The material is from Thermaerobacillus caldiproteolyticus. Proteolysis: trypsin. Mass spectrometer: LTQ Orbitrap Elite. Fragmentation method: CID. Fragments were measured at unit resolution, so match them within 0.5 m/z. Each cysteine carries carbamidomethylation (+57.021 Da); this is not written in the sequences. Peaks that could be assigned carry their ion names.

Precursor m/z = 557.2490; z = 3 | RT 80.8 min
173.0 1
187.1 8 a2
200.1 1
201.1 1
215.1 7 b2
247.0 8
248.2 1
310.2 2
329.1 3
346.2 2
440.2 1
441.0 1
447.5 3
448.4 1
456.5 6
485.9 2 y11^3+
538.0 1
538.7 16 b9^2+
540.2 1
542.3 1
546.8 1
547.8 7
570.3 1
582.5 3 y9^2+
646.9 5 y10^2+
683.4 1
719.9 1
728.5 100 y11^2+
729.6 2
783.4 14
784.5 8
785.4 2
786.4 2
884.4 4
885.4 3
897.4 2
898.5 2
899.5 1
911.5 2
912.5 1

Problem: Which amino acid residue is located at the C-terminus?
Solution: Lysine, i.e. K.

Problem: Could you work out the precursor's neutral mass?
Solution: 1668.725 Da = 3 × (m/z − 1.00728).

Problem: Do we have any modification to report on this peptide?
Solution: None.

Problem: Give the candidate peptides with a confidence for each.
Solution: TIYEAMDNHFWDK (confidence 99%)

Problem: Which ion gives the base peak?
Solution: It is y11^2+ at m/z 728.5: the last 11 residues (YEAMDNHFWDK), charge 2+.

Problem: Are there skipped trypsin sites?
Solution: Zero missed sites.